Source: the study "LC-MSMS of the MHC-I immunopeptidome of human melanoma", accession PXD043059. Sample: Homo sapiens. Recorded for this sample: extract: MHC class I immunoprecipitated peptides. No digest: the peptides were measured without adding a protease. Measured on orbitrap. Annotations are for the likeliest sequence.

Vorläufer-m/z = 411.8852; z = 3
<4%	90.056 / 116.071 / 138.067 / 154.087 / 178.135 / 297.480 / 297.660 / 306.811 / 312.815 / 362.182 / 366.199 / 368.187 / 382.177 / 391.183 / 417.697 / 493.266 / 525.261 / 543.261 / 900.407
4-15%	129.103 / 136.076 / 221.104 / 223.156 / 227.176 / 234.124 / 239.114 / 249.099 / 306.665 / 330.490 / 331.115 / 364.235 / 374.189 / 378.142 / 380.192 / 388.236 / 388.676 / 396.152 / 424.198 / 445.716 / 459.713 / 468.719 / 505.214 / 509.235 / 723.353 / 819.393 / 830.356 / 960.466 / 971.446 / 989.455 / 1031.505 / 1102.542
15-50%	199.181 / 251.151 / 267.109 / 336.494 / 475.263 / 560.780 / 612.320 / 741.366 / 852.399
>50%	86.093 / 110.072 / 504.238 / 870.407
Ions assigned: 90.056 y1, 388.236 y4, 475.263 y5, 612.320 y6, 306.665 y6(2+), 741.366 y7, 870.407 y8, 504.238 y9(2+), 336.494 y9(3+), 560.780 y10(2+), 374.189 y10(3+), 227.176 b2, 364.235 b3, 380.192 b6(2+), 297.660 y6-H2O(2+), 723.353 y7-H2O, 362.182 y7-H2O(2+), 852.399 y8-H2O, 989.455 y9-H2O, 1102.542 y10-H2O, 199.181 a2, 223.156 internal-LH-CO, 239.114 internal-HE-CO, 249.099 internal-HE-H2O, 251.151 internal-LH, 267.109 internal-HE, 378.142 internal-HEE-H2O, 396.152 internal-HEE, 509.235 internal-LHEE, 110.072 immonium H
Best hit: LLHEEHSRAAA, probability 0.99
Modified residues: none
Error: +6.1 ppm
From protein: Collagen alpha-1(IV) chain (COL4A1, P02462)
Protein's organism: Homo sapiens
Neutral mass: 1232.634 Da
Stretches of unproven order: R8-A10